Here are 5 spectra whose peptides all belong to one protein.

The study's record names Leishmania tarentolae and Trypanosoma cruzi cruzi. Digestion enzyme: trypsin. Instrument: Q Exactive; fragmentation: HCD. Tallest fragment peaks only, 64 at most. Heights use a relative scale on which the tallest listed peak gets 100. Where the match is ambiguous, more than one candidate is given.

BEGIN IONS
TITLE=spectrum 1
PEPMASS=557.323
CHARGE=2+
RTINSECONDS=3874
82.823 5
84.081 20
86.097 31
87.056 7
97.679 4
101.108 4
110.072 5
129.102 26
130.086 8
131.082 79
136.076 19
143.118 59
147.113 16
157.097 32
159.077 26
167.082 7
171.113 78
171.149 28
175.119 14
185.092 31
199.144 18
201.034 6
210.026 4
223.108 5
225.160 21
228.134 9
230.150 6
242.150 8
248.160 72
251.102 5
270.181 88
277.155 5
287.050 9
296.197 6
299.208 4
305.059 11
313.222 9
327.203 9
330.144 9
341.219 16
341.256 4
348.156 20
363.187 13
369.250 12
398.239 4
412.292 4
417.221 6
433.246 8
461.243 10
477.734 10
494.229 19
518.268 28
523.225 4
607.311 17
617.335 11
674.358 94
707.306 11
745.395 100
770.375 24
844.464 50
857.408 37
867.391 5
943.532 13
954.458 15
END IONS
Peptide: GIVVAGVTNGAR
Conf.: 0.99
Annotation: 86.097 = Imm-L/I, 87.056 = Imm-N, 129.102 = int(GV-CO), 143.118 = a2+, 157.097 = int(GV), 171.113 = b2+, 171.149 = int(VV-CO), 175.119 = y1+, 199.144 = int(VV), 228.134 = int(VAG), 270.181 = b3+, 327.203 = int(VVAG), 341.256 = a4+, 369.250 = b4+, 417.221 = y4+, 518.268 = y5+, 617.335 = y6+, 674.358 = y7+, 745.395 = y8+, 844.464 = y9+, 943.532 = y10+
Probably mixed in: SAPSYIMDTK, 2+, precursor 556.77. Ions: 147.113 = y1+, 159.077 = b2+, 248.160 = y2+, 363.187 = y3+, 494.229 = y4+, 607.311 = y5+, 770.375 = y6+, 857.408 = y7+, 954.458 = y8+

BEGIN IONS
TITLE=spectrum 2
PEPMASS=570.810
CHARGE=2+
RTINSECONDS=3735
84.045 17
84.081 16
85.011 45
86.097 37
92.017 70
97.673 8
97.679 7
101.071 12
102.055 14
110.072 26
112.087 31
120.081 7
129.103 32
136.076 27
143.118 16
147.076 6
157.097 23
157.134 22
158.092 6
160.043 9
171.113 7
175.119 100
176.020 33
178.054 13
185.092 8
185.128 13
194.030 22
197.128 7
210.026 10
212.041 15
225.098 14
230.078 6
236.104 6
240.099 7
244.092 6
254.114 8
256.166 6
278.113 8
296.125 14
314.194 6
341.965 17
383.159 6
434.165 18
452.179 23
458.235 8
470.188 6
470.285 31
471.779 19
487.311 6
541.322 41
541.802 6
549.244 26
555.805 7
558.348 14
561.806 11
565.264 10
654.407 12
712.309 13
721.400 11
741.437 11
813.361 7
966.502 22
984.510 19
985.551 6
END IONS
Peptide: (pyro)-QSPSSLAGVRR
Conf.: 0.99
Annotation: 84.045 = a1+, 86.097 = Imm-L/I, 101.071 = Imm-Q, 112.087 = Imm-R-NH3, 158.092 = y1-NH3+, 175.119 = y1+, 278.113 = b3-H2O+, 296.125 = b3+, 314.194 = y2-NH3+, 383.159 = b4+, 452.179 = b5-H2O+, 470.188 = b5+, 470.285 = y4-NH3+, 471.779 = y9++, 487.311 = y4+, 541.322 = y5-NH3+, 558.348 = y5+, 561.806 = precursor-H2O++, 565.264 = b6-H2O+, 654.407 = y6-NH3+, 741.437 = y7-NH3+, 966.502 = b10+

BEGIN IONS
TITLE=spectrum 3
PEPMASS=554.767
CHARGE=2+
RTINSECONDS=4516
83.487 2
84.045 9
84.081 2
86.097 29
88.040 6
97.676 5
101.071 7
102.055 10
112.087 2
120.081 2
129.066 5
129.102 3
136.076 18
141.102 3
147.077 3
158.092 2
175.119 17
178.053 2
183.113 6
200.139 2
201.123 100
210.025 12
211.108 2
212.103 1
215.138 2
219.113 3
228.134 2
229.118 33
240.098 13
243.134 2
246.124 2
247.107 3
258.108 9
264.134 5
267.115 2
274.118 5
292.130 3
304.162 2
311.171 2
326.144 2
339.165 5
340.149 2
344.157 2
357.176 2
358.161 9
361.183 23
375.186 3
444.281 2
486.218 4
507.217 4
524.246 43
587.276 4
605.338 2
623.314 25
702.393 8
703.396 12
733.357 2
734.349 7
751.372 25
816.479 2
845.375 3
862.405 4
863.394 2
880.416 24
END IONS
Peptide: DLEQVYGER
Conf.: 0.99
Annotation: 84.045 = Imm-E-H2O, 86.097 = Imm-L/I, 88.040 = a1+, 101.071 = Imm-Q, 102.055 = Imm-E, 112.087 = Imm-R-NH3, 136.076 = Imm-Y, 158.092 = y1-NH3+, 175.119 = y1+, 200.139 = int(QV-CO), 201.123 = a2+, 211.108 = b2-H2O+, 215.138 = int(LE-CO), 228.134 = int(QV), 229.118 = b2+, 240.098 = int(EQ-H2O), 243.134 = int(LE), 258.108 = int(EQ), 304.162 = y2+, 339.165 = int(EQV-H2O), 340.149 = b3-H2O+, 344.157 = y3-NH3+, 357.176 = int(EQV), 358.161 = b3+, 361.183 = y3+, 486.218 = b4+, 507.217 = y4-NH3+, 524.246 = y4+, 623.314 = y5+, 733.357 = y6-H2O+, 734.349 = y6-NH3+, 751.372 = y6+, 862.405 = y7-H2O+, 863.394 = y7-NH3+, 880.416 = y7+

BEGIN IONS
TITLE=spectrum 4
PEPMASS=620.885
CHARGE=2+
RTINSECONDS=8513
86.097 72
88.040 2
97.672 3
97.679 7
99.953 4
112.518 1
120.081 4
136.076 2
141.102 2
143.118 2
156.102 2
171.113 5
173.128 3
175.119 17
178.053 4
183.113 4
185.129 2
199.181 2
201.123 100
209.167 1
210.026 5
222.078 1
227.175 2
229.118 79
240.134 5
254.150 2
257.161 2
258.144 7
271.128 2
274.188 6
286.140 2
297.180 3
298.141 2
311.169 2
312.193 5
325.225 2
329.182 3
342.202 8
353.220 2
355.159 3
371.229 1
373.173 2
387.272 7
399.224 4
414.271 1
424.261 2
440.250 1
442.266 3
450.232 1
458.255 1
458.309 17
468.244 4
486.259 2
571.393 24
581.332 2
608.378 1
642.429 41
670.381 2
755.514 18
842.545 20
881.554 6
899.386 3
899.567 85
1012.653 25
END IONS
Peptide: DLLGSLALALVR
Conf.: 0.99
Annotation: 86.097 = Imm-L/I, 88.040 = a1+, 143.118 = int(LG-CO), 171.113 = int(LG), 175.119 = y1+, 185.129 = int(LA), 199.181 = int(LL-CO), 201.123 = a2+, 227.175 = int(LL), 229.118 = b2+, 240.134 = int(LGS-H2O), 257.161 = y2-NH3+, 258.144 = int(LGS), 274.188 = y2+, 329.182 = int(GSLA), 342.202 = b3+, 371.229 = a4+, 387.272 = y3+, 399.224 = b4+, 458.309 = y4+, 468.244 = b5-H2O+, 486.259 = b5+, 571.393 = y5+, 581.332 = b6-H2O+, 642.429 = y6+, 670.381 = b7+, 755.514 = y7+, 842.545 = y8+, 881.554 = y9-H2O+, 899.567 = y9+, 1012.653 = y10+

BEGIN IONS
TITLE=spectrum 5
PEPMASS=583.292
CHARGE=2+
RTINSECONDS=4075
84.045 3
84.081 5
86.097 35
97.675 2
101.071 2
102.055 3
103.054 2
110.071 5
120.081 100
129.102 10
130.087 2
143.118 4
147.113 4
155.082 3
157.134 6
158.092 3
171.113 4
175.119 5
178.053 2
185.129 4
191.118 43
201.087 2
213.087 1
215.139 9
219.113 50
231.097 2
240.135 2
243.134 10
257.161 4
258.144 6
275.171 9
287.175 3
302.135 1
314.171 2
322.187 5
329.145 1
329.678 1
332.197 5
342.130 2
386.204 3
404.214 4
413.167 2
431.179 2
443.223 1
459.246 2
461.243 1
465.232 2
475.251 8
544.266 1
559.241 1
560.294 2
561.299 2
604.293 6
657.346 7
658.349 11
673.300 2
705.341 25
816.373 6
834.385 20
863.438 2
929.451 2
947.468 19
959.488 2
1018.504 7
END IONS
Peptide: FALETEAEQK
Conf.: 0.99
Annotation: 84.045 = Imm-E-H2O, 84.081 = Imm-K-NH3, 86.097 = Imm-L/I, 101.071 = Imm-Q, 102.055 = Imm-E, 120.081 = Imm-F, 129.102 = y1-H2O+, 130.087 = y1-NH3+, 147.113 = y1+, 157.134 = int(AL-CO), 185.129 = int(AL), 191.118 = a2+, 201.087 = int(EA), 213.087 = int(ET-H2O), 215.139 = int(LE-CO), 219.113 = b2+, 231.097 = int(ET), 243.134 = int(LE), 257.161 = y2-H2O+, 258.144 = y2-NH3+, 275.171 = y2+, 302.135 = int(TEA), 314.171 = int(ALE), 329.145 = int(AEQ), 332.197 = b3+, 386.204 = y3-H2O+, 404.214 = y3+, 431.179 = int(ETEA), 461.243 = b4+, 465.232 = y8-H2O++, 475.251 = y4+, 604.293 = y5+, 705.341 = y6+, 816.373 = y7-H2O+, 834.385 = y7+, 929.451 = y8-H2O+, 947.468 = y8+, 1018.504 = y9+

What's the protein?
Phosphotyrosine protein phosphatase I domain-containing protein (LtaPh_0102000, A0A640K8P2, Leishmania tarentolae).

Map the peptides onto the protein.
GIVVAGVTNGAR (79-90), QSPSSLAGVRR (137-147), FALETEAEQK (284-293), DLLGSLALALVR (301-312), DLEQVYGER (313-321).

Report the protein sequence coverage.
Of the 339 residues in the protein, the peptides cover 54, or 16%.